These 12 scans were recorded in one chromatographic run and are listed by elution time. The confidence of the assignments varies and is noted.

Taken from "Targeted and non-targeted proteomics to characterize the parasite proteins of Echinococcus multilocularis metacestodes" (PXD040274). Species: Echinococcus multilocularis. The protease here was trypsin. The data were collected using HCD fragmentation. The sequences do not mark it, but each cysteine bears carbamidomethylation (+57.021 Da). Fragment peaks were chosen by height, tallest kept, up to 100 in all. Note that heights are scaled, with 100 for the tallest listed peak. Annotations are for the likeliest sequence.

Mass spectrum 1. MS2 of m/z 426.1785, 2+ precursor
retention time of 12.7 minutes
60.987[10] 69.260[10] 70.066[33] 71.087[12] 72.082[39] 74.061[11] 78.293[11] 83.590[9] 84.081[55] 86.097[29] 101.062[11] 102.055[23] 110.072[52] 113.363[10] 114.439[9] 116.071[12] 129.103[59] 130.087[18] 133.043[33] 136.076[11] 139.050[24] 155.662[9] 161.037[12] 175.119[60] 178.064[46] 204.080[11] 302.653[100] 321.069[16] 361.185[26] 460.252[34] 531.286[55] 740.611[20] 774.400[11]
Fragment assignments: y1 +R (175.119), y3 +AD (361.185), y4 +V (460.252), y5 +A (531.286), b2 +CC (321.069), a1 (133.043), imm V (72.082)
Sequence: CCAVADR (very high)
Formula: C31H54N12O12S2; Measured neutral mass: 850.342 Da

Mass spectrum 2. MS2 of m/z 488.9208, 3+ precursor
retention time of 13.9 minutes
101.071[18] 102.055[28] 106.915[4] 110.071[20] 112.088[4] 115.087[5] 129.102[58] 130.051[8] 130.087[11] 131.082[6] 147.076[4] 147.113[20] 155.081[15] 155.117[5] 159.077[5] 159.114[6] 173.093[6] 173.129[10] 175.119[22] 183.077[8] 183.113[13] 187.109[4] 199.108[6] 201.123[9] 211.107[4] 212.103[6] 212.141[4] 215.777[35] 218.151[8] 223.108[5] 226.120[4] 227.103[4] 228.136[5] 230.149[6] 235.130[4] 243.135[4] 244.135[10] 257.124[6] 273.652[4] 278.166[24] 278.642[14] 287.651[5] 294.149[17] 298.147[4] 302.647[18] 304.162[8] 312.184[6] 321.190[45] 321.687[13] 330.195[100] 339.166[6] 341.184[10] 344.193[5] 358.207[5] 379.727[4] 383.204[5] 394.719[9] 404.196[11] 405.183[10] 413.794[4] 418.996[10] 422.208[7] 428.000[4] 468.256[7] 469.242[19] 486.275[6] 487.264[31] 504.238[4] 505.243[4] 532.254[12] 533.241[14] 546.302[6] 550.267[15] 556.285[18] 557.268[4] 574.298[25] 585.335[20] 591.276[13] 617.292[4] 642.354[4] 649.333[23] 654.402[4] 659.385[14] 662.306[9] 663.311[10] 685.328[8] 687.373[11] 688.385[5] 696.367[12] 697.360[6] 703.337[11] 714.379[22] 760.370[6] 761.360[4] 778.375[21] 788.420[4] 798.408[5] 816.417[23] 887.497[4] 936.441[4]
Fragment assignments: y1 +K (147.113), y2 +M(+15.99) (294.149), y3 +Q (422.208), y4 +Q (550.267), y5 +V (649.333), y6 +E (778.375), b4 (487.264), b4++ (244.135), b5 +S (574.298), b5++ (287.651), b6 +I (687.373), b6++ (344.193), b7 +E (816.417), y1-H2O (129.102), y1-NH3 (130.087), y2-CH4SO (230.149), y3-CH4SO (358.207), y3-H2O (404.196), y3-NH3 (405.183), y4-H2O (532.254), y4-NH3 (533.241), y5-CH4SO (585.335), y6-CH4SO (714.379), y6-H2O (760.370), y6-NH3 (761.360), b4-H2O++ (235.130), b5-H2O (556.285), b5-NH3 (557.268), b5-H2O++ (278.642), b7-H2O (798.408), a5 (546.302), a6 (659.385), imm Q (101.071), imm E (102.055), imm R-NH3 (112.088)
Sequence: RKSDSIEVQQM(+15.99)K (very high)
Formula: C59H105N19O22S; Measured neutral mass: 1463.741 Da

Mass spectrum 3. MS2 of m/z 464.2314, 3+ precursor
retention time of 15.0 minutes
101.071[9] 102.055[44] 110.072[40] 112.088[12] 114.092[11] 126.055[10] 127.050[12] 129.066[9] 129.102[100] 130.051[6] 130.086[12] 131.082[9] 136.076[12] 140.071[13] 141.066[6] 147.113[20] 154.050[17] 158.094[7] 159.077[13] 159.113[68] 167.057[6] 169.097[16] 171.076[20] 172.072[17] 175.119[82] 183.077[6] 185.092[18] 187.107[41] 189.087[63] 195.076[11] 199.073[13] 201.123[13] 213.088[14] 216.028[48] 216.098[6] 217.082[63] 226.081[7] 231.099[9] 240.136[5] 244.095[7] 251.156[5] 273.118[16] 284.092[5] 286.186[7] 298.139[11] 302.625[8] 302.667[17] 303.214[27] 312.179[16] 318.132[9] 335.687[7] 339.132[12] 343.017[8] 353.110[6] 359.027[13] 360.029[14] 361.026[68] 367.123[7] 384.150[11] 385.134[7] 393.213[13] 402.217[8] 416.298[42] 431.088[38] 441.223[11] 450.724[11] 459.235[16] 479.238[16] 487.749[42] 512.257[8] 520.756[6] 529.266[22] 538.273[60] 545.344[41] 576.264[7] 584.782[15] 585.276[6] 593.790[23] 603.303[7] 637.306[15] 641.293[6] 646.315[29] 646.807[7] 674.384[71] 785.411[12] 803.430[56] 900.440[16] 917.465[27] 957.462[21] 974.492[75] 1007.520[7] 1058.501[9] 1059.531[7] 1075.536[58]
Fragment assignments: y1 +R (175.119), y2 +K (303.214), y3 +I (416.298), y4 +E (545.344), y5 +E (674.384), y6 +E (803.430), y6++ (402.217), y7 +N (917.465), y7++ (459.235), y8 +G (974.492), y8++ (487.749), y9 +T (1075.536), y9++ (538.273), y11++ +SE (646.315), b2 +VS (187.107), y1-NH3 (158.094), y2-NH3 (286.186), y6-H2O (785.411), y6-H2O++ (393.213), y7-NH3 (900.440), y7-NH3++ (450.724), y8-NH3 (957.462), y8-NH3++ (479.238), y9-NH3 (1058.501), y9-H2O++ (529.266), y10-H2O++ (593.790), y11-H2O++ (637.306), b2-H2O (169.097), b3-H2O (298.139), a2 (159.113), int TG-CO (131.082), int TG-H2O (141.066), int TG (159.077), int GN (172.072), int SE-CO (189.087), int SE-H2O (199.073), int ET-H2O (213.088), int NE-CO (216.098), int SE (217.082), int NE-H2O (226.081), int ET (231.099), int NE (244.095), int TGN (273.118), int SET (318.132), imm E (102.055), imm R-NH3 (112.088)
Sequence: VSETGNEEEIKR (very high)
Formula: C56H95N17O24; Measured neutral mass: 1389.672 Da

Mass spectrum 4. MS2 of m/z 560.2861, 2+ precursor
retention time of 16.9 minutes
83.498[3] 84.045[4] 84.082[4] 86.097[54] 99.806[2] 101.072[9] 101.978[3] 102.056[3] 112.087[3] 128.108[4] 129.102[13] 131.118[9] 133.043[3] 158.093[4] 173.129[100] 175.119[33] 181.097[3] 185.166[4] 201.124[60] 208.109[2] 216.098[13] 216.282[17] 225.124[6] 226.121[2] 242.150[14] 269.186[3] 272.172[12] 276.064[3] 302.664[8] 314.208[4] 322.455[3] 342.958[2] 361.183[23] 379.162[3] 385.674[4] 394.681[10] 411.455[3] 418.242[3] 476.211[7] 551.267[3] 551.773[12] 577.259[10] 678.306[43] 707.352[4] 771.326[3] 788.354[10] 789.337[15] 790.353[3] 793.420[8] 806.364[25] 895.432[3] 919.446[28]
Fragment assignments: y1 +R (175.119), y3 +AD (361.183), y4 +D (476.211), y5 +T (577.259), y6 +T (678.306), y7 +Q (806.364), y8 +I (919.446), b2 +TV (201.124), b3 +I (314.208), y1-NH3 (158.093), y7-H2O (788.354), y7-NH3 (789.337), y7-H2O++ (394.681), a2 (173.129), precursor-NH3++ (551.773), int IQ (242.150), imm Q-NH3 (84.045), imm L/I (86.097), imm Q (101.072), imm R-NH3 (112.087)
Sequence: TVIQTTDADR (very high)
Formula: C45H78N14O19; Measured neutral mass: 1118.558 Da

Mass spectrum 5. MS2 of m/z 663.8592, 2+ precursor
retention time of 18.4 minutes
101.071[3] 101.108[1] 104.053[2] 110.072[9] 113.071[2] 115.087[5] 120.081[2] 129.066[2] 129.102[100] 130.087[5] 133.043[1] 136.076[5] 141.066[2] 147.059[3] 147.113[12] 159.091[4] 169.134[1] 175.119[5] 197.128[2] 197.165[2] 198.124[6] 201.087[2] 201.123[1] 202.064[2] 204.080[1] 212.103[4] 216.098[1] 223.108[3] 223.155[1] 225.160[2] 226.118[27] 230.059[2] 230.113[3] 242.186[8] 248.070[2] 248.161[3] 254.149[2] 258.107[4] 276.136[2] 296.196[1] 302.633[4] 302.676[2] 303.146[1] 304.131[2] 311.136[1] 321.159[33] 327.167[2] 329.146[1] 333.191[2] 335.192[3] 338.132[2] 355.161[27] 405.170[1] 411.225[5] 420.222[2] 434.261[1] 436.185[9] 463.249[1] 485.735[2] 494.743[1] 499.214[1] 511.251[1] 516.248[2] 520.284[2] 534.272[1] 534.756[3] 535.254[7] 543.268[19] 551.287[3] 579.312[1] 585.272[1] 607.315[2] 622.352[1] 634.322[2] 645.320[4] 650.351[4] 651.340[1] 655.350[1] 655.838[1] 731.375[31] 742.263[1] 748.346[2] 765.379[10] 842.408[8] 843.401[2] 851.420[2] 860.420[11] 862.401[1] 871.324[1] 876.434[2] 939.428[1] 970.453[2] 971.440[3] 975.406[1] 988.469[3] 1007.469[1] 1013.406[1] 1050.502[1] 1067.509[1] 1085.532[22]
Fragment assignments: no ion series assigned
Sequence: none found
Measured neutral mass: 1325.704 Da

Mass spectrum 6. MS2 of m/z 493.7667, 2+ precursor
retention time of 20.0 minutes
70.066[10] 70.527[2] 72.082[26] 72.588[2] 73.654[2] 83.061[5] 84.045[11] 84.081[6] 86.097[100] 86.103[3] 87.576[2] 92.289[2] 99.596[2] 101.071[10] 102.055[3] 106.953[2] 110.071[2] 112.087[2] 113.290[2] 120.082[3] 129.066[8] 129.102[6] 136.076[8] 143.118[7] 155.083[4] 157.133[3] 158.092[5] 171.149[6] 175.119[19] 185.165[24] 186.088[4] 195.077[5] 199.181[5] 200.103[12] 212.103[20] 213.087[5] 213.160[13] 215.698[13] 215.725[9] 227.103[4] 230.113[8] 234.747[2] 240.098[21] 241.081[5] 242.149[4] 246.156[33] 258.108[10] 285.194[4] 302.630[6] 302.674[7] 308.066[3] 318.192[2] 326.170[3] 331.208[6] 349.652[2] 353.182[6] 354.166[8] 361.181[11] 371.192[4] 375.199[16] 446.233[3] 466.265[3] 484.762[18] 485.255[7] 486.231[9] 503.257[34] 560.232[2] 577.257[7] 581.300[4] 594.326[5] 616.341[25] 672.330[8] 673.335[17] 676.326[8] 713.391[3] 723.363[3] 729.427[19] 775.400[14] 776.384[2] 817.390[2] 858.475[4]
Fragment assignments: y1 +R (175.119), y2 +A (246.156), y3 +E (375.199), y4 +Q (503.257), y5 +L (616.341), y6 +L (729.427), y7 +E (858.475), b2 +QE (258.108), b3 +L (371.192), y1-NH3 (158.092), y4-NH3 (486.231), b2-H2O (240.098), b2-NH3 (241.081), b3-H2O (353.182), b3-NH3 (354.166), b4-H2O (466.265), b5-H2O (594.326), b6-H2O (723.363), a1 (101.071), a2 (230.113), precursor-H2O++ (484.762), precursor-NH3++ (485.255), int LQ (242.149), imm E-H2O (84.045), imm L/I (86.097), imm E (102.055), imm R-NH3 (112.087)
Sequence: QELLQEAR (very high)
Formula: C41H71N13O15; Measured neutral mass: 985.519 Da

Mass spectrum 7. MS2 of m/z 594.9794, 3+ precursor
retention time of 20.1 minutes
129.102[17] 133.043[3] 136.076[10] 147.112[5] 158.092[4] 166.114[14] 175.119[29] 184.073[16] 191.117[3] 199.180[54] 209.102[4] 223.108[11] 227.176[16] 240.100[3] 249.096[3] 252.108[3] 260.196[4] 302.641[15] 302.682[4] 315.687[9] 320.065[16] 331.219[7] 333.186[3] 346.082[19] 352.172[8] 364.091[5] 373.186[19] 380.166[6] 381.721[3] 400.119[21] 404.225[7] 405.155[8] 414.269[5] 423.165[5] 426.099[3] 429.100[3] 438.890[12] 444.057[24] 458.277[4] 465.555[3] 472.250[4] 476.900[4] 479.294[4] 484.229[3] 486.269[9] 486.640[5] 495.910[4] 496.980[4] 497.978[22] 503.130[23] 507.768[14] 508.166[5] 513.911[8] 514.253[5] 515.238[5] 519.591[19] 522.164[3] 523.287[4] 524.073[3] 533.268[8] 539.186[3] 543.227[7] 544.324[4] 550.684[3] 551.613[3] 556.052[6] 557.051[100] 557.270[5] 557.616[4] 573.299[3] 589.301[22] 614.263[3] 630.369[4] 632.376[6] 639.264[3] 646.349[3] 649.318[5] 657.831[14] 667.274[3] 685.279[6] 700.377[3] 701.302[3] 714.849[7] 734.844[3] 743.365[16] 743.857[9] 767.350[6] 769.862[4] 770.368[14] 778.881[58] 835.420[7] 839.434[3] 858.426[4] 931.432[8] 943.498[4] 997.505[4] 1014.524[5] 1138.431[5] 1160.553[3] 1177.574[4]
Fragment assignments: y1 +R (175.119), y2 +R (331.219), y2++ (166.114), y5 +VAE (630.369), y5++ (315.687), y8 +SPE (943.498), y8++ (472.250), y9 +A (1014.524), y9++ (507.768), y10 +Y (1177.574), y10++ (589.301), y11++ +H (657.831), y12++ +N (714.849), y13++ +G (743.365), y13+++ (495.910), y14++ +A (778.881), y14+++ (519.591), y15++ +I (835.420), b2 +LI (227.176), y1-NH3 (158.092), y7-NH3 (839.434), y9-NH3 (997.505), y10-NH3 (1160.553), y11-NH3++ (649.318), y13-NH3++ (734.844), y14-H2O++ (769.862), y14-NH3++ (770.368), a2 (199.180), int AGNH (380.166), imm Y (136.076)
Sequence: LIAGNHYASPEVAERR (very high)
Formula: C77H123N25O24; Measured neutral mass: 1781.916 Da

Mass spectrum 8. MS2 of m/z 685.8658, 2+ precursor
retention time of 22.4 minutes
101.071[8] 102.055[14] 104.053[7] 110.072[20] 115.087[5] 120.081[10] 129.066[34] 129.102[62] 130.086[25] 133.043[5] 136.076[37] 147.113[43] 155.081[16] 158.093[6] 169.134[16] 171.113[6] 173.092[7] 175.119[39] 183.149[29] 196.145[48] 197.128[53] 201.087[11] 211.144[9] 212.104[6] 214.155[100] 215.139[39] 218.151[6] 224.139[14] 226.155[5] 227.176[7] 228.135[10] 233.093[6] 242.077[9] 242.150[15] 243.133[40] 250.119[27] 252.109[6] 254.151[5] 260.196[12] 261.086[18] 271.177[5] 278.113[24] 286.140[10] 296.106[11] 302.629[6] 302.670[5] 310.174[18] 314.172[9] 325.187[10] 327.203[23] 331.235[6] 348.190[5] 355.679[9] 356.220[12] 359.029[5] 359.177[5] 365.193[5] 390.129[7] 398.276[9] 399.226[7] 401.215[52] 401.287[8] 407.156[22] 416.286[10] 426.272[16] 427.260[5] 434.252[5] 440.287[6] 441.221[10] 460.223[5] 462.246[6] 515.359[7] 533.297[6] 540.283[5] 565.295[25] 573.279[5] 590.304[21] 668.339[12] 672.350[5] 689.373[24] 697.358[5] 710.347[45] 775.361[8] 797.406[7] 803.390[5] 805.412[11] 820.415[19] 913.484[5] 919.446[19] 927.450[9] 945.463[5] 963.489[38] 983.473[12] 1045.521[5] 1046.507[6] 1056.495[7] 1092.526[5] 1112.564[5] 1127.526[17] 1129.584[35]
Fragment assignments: y1 +K (147.113), y2 +Y (310.174), y3 +M (441.221), y4 +V (540.283), y5 +Q (668.339), y6 +H (805.412), y7 +N (919.446), y7++ (460.223), y9 +PI (1129.584), y9++ (565.295), b2 +QI (242.150), y1-H2O (129.102), y1-NH3 (130.086), y9-NH3 (1112.564), b2-H2O (224.139), b8-NH3 (913.484), a1 (101.071), a2 (214.155), int PIN (325.187), int QVM (359.177), int INH (365.193), int PINH (462.246), int PINHQ (590.304), int PINHQV (689.373), imm M (104.053), imm H (110.072), imm Y (136.076)
Sequence: QIPINHQVMYK (very high)
Formula: C62H99N17O16S; Measured neutral mass: 1369.717 Da

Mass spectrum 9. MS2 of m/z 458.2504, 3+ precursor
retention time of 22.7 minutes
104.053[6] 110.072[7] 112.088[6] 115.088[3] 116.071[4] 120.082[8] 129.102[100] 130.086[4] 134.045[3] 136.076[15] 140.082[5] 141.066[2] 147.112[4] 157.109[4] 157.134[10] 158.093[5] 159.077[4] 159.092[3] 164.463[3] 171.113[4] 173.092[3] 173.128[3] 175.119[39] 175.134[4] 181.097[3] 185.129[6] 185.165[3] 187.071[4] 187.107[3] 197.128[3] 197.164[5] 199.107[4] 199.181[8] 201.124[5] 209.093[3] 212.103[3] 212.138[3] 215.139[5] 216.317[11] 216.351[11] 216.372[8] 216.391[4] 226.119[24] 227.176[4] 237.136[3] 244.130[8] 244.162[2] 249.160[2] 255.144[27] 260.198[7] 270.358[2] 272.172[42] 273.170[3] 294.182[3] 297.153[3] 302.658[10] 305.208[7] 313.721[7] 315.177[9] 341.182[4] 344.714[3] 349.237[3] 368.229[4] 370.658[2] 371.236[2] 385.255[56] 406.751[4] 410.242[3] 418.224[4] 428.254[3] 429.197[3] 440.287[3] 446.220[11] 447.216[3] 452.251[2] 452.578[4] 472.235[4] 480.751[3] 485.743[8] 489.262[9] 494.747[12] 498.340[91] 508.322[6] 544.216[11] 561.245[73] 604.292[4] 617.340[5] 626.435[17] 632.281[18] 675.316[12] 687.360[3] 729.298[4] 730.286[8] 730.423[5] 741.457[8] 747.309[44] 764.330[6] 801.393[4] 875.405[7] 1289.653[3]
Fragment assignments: y1 +R (175.119), y2 +P (272.172), y3 +L (385.255), y4 +L (498.340), y5 +K (626.435), y5++ (313.721), y6 +D (741.457), y6++ (371.236), y7++ +A (406.751), b3 +RTG (315.177), b3++ (158.093), b4 +M (446.220), b5 +D (561.245), b6 +A (632.281), b7 +D (747.309), b8 +K (875.405), b9++ +L (494.747), y1-H2O (157.109), y2-NH3 (255.144), y3-NH3 (368.229), y5-NH3++ (305.208), b5-NH3 (544.216), b7-H2O (729.298), b7-NH3 (730.286), b9-H2O++ (485.743), a4 (418.224), precursor-H2O+++ (452.251), precursor-NH3+++ (452.578), int TG-H2O (141.066), int TG (159.077), int DA (187.071), int LL-CO (199.181), int LL (227.176), int DK (244.130), imm M (104.053), imm R-NH3 (112.088)
Sequence: RTGMDADKLLPR (very high)
Formula: C57H101N19O18S; Measured neutral mass: 1371.729 Da

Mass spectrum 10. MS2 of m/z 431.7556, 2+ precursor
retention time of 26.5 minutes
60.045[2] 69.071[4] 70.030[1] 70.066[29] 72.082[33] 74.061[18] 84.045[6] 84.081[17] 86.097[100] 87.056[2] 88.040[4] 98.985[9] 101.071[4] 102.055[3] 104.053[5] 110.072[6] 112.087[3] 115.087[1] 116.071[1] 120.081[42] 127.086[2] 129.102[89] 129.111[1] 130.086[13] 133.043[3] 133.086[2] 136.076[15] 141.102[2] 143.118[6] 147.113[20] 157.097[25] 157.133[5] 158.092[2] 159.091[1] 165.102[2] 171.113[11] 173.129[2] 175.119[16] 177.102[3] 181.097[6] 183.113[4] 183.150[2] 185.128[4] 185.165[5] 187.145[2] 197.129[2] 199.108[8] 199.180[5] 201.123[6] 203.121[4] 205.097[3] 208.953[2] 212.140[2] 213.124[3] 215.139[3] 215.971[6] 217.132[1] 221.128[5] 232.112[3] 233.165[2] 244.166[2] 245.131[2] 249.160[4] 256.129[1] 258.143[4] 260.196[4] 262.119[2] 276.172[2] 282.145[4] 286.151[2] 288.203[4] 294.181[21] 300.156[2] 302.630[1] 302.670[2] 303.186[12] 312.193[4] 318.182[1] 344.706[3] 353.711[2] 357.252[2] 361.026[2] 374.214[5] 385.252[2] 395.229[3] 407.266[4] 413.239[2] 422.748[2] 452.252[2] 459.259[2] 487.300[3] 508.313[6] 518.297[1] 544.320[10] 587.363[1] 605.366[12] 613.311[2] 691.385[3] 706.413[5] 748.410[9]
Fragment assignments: y1 +K (147.113), y2 +F (294.181), y3 +I (407.266), y4 +T (508.313), y5 +P (605.366), y5++ (303.186), y6 +T (706.413), y6++ (353.711), b2 +GV (157.097), b3 +T (258.143), y1-NH3 (130.086), y2-H2O (276.172), y6-H2O++ (344.706), a2 (129.102), precursor-H2O++ (422.748), int TP-CO (171.113), int VT-CO (173.129), int TP-H2O (181.097), int VT-H2O (183.113), int TI-CO (187.145), int TI-H2O (197.129), int TP (199.108), int VT (201.123), int TI (215.139), int TPT-H2O (282.145), int TPT (300.156), int PTI (312.193), int TPTI (413.239), int PTIF (459.259), imm P (70.066), imm V (72.082), imm T (74.061), imm K-NH3 (84.081), imm L/I (86.097), imm F (120.081)
Sequence: GVTPTIFK (very high)
Formula: C41H67N9O11; Measured neutral mass: 861.497 Da

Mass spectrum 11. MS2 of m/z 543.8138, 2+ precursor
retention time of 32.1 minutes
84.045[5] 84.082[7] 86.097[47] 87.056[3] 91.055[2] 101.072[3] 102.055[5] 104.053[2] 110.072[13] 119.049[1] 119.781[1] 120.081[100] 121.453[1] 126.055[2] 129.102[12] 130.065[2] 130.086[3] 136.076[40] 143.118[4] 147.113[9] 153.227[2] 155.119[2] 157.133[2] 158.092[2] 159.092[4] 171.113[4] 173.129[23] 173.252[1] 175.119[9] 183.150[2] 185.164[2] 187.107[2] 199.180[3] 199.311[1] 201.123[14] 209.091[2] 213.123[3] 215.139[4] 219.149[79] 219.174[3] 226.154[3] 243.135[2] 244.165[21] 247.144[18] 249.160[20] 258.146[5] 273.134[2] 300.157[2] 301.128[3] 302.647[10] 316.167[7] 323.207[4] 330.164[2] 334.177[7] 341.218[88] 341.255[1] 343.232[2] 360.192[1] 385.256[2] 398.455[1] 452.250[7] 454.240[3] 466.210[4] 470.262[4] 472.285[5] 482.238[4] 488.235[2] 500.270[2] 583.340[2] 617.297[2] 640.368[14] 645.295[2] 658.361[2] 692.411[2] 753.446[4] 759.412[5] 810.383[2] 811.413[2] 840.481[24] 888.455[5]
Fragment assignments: y1 +K (147.113), y2 +P (244.165), y3 +P (341.218), y4 +E (470.262), y5 +I (583.340), y6 +G (640.368), y7 +L (753.446), y8 +S (840.481), b2 +FV (247.144), b3 +S (334.177), y1-H2O (129.102), y1-NH3 (130.086), y2-H2O (226.154), y3-H2O (323.207), y4-H2O (452.250), b3-H2O (316.167), a2 (219.149), int LG-CO (143.118), int LG (171.113), int SL-CO (173.129), int VS (187.107), int SL (201.123), int IE-CO (215.139), int IE (243.135), int SLG (258.146), int GIE (300.157), imm E-H2O (84.045), imm K-NH3 (84.082), imm L/I (86.097), imm E (102.055), imm F (120.081)
Sequence: FVSLGIEPPK (very high)
Formula: C52H83N11O14; Measured neutral mass: 1085.613 Da

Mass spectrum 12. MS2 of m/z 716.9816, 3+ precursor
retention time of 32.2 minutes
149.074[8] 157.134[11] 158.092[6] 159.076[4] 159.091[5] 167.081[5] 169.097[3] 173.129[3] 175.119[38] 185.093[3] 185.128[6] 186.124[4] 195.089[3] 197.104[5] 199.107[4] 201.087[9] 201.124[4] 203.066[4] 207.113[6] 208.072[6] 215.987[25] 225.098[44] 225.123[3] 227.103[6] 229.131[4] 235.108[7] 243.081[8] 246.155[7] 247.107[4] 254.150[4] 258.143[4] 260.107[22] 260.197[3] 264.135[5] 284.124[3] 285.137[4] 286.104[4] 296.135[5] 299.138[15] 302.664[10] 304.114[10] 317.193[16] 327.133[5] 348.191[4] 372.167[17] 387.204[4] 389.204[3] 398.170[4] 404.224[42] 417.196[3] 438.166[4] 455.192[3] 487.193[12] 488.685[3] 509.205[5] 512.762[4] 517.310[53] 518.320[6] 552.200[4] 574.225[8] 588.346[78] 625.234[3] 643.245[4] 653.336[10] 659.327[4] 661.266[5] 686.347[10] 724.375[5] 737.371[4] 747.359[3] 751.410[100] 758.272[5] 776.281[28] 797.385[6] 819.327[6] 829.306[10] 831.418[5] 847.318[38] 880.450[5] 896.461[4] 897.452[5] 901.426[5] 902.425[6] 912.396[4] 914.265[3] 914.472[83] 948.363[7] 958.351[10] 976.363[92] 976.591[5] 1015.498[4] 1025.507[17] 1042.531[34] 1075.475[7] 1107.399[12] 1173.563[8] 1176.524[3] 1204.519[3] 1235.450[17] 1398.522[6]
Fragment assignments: y1 +R (175.119), y2 +A (246.155), y3 +A (317.193), y4 +S (404.224), y5 +L (517.310), y6 +A (588.346), y7 +Y (751.410), y8 +Y (914.472), y9 +Q (1042.531), y10 +M (1173.563), b2 +SH (225.098), b3 +F (372.167), b4 +D (487.193), b5 +S (574.225), b7 +SD (776.281), b8 +A (847.318), b9 +E (976.363), b9++ (488.685), b10 +M (1107.399), b12 +QY (1398.522), y1-NH3 (158.092), y2-NH3 (229.131), y8-H2O (896.461), y8-NH3 (897.452), y9-NH3 (1025.507), y9-H2O++ (512.762), b6-H2O (643.245), b7-H2O (758.272), b8-H2O (829.306), b9-H2O (958.351), a2 (197.104), a8 (819.327), a9 (948.363), int AL-CO (157.134), int SA (159.076), int LS-CO (173.129), int AL (185.128), int AE (201.087), int LS (201.124), int DS (203.066), int YA-CO (207.113), int YA (235.108), int MQ (260.107), int HF (285.137), int YY-CO (299.138), int YY (327.133), int YAL (348.191), int YYA (398.170), int QYY (455.192)
Sequence: SHFDSSDAEMQYYALSAAR (very high)
Formula: C92H133N25O33S; Measured neutral mass: 2147.923 Da